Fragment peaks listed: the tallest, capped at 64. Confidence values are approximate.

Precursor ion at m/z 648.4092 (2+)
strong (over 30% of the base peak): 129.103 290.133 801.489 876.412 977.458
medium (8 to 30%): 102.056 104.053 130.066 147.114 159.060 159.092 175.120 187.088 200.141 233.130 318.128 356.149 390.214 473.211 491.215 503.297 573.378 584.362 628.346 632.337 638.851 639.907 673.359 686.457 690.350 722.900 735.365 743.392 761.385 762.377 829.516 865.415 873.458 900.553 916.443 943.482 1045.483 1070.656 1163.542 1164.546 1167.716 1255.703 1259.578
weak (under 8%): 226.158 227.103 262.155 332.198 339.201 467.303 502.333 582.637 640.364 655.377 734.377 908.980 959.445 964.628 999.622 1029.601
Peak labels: 129.103 is y1-H2O, 147.114 is y1, 200.141 is y2-H2O, 226.158 is b2, 332.198 is y3, 467.303 is b5, 584.362 is y12^2, 639.907 is parent-NH3^2, 829.516 is y8, 964.628 is b10, 999.622 is y10, 1070.656 is y11, 1167.716 is y12
Top candidate: KPAGILVTAINAK (0.90)
Elemental formula: C59H106N16O16
Theoretical neutral mass: 1294.7973 Da
Precursor error: +5.1 ppm
Share of listed intensity explained: 20%
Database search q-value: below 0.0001
From protein: Monosaccharide ABC transporter substrate-binding protein, CUT2 (DEACI_1451, A0A8S0W2M5)
Residues: 104-116
Residues whose order the peaks leave open: G4-I5, L6-I10, N11-A12
Further peaks fit a co-eluting peptide: MWTDEEIQSR, 2+, precursor 647.79. Ions: 175.120 is y1, 262.155 is y2, 318.128 is b2, 390.214 is y3, 503.297 is y4, 632.337 is y5, 761.385 is y6, 876.412 is y7, 977.458 is y8, 1163.542 is y9

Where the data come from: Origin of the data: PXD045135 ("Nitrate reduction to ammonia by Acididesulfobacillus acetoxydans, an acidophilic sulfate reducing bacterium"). Organism(s): Acididesulfobacillus acetoxydans. The proteins had been digested by trypsin. MS/MS on Orbitrap Exploris 480, fragmentation by HCD.